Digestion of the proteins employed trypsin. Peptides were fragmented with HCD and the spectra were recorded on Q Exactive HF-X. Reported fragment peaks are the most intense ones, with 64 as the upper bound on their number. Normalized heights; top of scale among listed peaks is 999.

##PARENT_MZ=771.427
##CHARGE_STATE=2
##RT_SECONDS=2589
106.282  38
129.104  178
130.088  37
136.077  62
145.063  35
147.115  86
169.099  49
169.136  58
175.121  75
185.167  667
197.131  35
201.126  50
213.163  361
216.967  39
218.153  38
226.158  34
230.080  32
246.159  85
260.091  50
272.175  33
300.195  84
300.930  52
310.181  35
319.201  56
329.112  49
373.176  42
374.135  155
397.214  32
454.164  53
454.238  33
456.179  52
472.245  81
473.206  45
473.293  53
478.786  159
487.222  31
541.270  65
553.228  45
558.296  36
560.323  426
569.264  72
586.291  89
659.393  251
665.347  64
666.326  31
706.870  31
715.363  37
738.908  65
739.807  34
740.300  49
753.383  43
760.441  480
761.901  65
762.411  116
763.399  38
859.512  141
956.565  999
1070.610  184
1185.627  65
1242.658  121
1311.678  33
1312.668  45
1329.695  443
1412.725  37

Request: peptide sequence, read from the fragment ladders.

With a charge of 2+, the precursor at m/z 771.427 amounts to 1540.839 Da as a neutral molecule.

y-ion series, C-terminus onward, starting at 19.018 (water plus a proton):
y1 175.121: +156.103 = R
y2 246.159: +71.038 = A
y4 473.293: +227.134 = a gap that could be A + R, or L/I + N, or Q + V
y5 560.323: +87.030 = S
y6 659.393: +99.070 = V
y7 760.441: +101.048 = T
y8 859.512: +99.071 = V
y9 956.565: +97.053 = P
y10 1070.610: +114.045 = N
y11 1185.627: +115.017 = D
y12 1242.658: +57.031 = G
y13 1329.695: +87.037 = S
Subtracting the last y ion from MH+: 212.15 = a gap that could be L/I + V

b series, N-terminal residue first, counted from a proton (1.007):
b2 213.163: +212.156 = a gap that could be L/I + V
b3 300.195: +87.032 = S
b5 472.245: +172.050 = a gap that could be D + G
b6 586.291: +114.046 = N

What the steps support is [212.156]SGDNPVTVS[227.134]AR; they leave the rest open.

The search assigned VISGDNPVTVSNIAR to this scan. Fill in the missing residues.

VI accounts for the 212.156 gap (calc. 212.152).
NI accounts for the 227.134 gap (calc. 227.127).
Total: 1540.821 Da calculated, 1540.839 Da from the precursor.

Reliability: high
Interpreted peaks: y1 = 175.121; y2 = 246.159; y4 = 473.293; y5 = 560.323; y6 = 659.393; y7 = 760.441; y8 = 859.512; y9 = 956.565; y9 2+ = 478.786; y10 = 1070.610; y11 = 1185.627; y12 = 1242.658; y13 = 1329.695; y13 2+ = 665.347; b2 = 213.163; b3 = 300.195; b5 = 472.245; b6 = 586.291; y13-H2O = 1311.678; y13-NH3 = 1312.668; b5-H2O = 454.238; b6-NH3 = 569.264; a2 = 185.167; a6 = 558.296; int(SG) = 145.063; int(PV-CO) = 169.136; int(PV) = 197.131; int(IS) = 201.126; int(DN) = 230.080; int(SGD) = 260.091; int(ISGD) = 373.176; int(SGDN) = 374.135